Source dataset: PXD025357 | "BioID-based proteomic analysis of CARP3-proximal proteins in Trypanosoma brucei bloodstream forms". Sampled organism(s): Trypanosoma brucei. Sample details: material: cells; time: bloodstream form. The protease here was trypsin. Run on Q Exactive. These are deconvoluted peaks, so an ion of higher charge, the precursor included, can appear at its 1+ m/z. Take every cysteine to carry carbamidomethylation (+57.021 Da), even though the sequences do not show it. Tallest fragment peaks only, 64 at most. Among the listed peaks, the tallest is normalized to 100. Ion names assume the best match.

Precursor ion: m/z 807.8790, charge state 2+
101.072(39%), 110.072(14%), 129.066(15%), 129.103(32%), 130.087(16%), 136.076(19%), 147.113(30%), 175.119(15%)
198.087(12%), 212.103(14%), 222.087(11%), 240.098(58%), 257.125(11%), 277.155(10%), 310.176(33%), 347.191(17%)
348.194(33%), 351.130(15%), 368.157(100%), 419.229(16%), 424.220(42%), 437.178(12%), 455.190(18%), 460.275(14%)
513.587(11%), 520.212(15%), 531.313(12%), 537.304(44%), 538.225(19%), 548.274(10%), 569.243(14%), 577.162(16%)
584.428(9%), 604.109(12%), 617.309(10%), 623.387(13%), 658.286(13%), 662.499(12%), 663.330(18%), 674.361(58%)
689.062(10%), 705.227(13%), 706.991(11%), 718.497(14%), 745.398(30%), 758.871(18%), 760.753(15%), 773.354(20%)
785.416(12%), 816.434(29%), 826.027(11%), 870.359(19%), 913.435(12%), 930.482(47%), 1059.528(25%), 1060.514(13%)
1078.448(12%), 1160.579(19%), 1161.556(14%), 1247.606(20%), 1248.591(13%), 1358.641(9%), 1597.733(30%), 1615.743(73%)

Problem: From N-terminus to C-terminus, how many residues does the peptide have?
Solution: The peptide has 14 residues.

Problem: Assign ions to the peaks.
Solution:
147.113	y1 +K
310.176	y2 +Y
424.220	y3 +N
537.304	y4 +L
674.361	y5 +H
745.398	y6 +A
816.434	y7 +A
930.482	y8 +N
1059.528	y9 +E
1160.579	y10 +T
1247.606	y11 +S
240.098	b2 +[Gln->pyro-Glu]-QQ
368.157	b3 +Q
455.190	b4 +S
870.359	b8
1078.448	b10 +AH
129.103	y1-18
130.087	y1-17
1358.641	y12-17
222.087	b2-18
351.130	b3-17
437.178	b4-18
538.225	b5-18
212.103	a2
257.125	internal QQ
101.072	immonium Q
110.072	immonium H
136.076	immonium Y

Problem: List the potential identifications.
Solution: [Gln->pyro-Glu]-QQQSTENAAHLNYK [confident]

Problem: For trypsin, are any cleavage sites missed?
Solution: No.

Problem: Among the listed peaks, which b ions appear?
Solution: b2, b3, b4, b8 and b10.

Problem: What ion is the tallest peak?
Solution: The ion observed at m/z 368.157 is b3. It represents the first 3 residues (QQQ), charge 1+.

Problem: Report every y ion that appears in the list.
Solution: y1, y2, y3, y4, y5, y6, y7, y8, y9, y10 and y11.